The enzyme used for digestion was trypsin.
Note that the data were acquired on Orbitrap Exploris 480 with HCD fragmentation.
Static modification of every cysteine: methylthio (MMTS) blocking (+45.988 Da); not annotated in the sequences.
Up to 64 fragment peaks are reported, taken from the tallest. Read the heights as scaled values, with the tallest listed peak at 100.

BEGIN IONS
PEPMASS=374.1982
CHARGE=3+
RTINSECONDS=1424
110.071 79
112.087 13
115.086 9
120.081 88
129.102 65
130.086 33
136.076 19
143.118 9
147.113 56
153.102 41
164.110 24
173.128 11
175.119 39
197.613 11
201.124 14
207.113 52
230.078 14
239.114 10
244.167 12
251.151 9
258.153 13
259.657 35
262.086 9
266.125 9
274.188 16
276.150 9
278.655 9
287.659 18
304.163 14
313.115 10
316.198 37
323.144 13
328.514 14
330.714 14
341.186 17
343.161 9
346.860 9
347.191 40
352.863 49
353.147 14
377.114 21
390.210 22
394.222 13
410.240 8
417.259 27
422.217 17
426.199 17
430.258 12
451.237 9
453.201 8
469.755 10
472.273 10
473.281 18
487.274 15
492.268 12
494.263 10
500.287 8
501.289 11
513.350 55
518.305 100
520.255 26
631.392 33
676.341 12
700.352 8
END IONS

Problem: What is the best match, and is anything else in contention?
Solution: M[+15.9949]NDLLTNRK (0.99)

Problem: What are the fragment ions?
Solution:
Imm-R-NH3 112.087
y1-H2O 129.102
y1-NH3 130.086
y1 147.113
y4++ 259.657
b2 262.086
b3-CH4SO 313.115
y5++ 316.198
NDL internal 343.161
prec-CH4SO+++ 352.863
b3 377.114
y3 417.259
b4-CH4SO 426.199
y7++ 430.258
y8++ 487.274
y4 518.305
y5 631.392

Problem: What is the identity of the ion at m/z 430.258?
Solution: The peak at m/z 430.258 is assigned to y7++, which represents the last 7 residues (DLLTNRK), charge 2+.

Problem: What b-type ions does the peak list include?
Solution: b2 and b3.